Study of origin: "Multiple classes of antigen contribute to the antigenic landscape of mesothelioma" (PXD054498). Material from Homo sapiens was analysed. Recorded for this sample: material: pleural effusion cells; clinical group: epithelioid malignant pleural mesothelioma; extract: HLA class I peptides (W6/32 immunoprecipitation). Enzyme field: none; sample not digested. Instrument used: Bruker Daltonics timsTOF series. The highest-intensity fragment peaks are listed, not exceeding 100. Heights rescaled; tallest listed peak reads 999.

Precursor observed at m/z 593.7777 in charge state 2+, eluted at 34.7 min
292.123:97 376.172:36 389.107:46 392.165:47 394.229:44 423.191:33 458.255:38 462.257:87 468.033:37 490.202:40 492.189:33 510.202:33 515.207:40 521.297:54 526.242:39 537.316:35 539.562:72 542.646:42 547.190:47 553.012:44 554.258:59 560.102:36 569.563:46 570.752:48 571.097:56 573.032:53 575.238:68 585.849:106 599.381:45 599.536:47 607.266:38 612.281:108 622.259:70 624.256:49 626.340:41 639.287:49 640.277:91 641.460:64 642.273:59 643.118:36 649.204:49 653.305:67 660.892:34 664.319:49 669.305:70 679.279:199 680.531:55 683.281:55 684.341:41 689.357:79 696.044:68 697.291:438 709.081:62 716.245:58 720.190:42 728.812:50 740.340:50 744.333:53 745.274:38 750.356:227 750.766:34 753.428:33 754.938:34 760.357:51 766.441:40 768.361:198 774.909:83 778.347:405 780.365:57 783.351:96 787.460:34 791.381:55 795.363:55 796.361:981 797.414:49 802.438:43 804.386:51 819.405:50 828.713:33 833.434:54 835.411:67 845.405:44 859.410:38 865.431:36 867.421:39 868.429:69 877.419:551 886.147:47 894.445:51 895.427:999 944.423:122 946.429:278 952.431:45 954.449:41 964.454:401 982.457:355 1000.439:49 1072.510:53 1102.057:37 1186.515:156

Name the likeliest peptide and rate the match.
ELMEHGVVSW (very strong)

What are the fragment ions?
y6	684.341
y8	944.423
b5	640.277
b6	697.291
b7	796.361
b8	895.427
b9	982.457
b5-H2O	622.259
b6-H2O	679.279
b7-H2O	778.347
b8-H2O	877.419
b9-H2O	964.454
a5	612.281
a6	669.305
a7	768.361
a8	867.421
int EHGV	423.191

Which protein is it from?
Engulfment and cell motility protein 3 (ELMO3, Q96BJ8), residues 152 to 161.